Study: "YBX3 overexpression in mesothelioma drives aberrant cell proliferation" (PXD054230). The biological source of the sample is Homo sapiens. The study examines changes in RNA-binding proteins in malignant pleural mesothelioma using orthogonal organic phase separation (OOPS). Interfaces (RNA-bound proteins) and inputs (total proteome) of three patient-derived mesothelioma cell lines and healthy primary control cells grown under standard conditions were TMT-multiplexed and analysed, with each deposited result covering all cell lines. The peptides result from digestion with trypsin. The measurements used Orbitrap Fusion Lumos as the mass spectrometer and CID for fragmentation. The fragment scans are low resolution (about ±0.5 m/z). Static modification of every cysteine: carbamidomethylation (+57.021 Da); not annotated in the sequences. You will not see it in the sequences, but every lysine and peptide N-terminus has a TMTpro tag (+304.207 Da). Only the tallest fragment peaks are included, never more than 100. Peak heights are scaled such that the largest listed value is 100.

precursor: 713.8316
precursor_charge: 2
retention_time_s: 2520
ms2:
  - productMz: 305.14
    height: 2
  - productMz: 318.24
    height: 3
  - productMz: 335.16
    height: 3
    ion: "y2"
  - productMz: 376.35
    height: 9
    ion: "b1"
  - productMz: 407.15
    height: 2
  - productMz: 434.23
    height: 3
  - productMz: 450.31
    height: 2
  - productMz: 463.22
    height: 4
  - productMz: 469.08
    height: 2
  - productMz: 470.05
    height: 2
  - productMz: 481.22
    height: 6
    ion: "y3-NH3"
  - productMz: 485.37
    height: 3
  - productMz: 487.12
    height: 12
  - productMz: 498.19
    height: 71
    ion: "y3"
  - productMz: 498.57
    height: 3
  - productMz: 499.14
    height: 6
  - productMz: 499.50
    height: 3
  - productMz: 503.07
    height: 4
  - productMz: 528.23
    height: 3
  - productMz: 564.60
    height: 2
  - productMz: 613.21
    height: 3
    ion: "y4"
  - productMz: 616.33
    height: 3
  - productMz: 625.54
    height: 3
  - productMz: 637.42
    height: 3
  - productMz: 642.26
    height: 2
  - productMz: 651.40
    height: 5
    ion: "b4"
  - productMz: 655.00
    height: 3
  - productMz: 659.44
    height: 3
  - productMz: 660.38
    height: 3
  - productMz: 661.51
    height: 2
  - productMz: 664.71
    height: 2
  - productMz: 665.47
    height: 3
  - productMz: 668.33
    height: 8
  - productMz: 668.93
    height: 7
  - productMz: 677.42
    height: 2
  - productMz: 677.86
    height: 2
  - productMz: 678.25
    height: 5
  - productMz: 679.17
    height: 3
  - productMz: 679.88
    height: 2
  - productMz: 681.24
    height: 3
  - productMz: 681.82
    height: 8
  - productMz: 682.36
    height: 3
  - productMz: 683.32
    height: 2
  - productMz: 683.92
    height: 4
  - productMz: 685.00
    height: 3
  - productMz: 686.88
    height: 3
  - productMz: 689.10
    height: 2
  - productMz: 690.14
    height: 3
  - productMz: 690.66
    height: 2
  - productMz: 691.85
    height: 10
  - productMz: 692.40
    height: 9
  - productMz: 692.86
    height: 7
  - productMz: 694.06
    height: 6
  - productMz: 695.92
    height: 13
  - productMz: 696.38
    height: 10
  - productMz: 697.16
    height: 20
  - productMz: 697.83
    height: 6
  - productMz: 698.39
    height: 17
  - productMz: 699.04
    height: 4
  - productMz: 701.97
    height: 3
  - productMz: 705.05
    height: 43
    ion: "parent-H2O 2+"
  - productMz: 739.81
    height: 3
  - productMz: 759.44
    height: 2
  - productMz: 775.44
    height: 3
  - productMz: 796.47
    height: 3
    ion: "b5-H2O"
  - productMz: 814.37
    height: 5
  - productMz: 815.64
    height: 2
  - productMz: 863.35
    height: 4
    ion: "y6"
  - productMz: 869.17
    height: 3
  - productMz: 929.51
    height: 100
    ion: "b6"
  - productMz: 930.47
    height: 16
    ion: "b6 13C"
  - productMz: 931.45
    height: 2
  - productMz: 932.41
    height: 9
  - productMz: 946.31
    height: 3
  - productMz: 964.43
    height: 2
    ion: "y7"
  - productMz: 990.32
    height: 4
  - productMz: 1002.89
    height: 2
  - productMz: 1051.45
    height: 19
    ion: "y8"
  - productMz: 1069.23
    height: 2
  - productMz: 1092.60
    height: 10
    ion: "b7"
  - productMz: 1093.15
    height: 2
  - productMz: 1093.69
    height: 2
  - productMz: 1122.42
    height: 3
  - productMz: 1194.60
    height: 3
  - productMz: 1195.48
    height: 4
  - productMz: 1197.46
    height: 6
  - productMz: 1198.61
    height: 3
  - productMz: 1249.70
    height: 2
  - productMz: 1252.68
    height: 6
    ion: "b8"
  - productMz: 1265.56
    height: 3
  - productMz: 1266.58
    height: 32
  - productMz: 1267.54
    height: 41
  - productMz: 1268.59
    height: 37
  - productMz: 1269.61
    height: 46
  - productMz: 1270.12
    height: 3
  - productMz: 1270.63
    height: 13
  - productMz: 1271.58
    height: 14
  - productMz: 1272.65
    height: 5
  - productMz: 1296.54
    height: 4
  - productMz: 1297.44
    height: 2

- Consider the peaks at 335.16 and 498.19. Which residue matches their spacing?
  For a gap of 163.03, the match is tyrosine (Y), with residue mass 163.06.

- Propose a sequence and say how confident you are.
  * ASTSYDYCR [firm]

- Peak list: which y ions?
  y2, y3, y4, y6, y7 and y8.

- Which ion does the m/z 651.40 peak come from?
  m/z 651.40 is labelled b4, which refers to the first 4 residues (ASTS), charge 1+.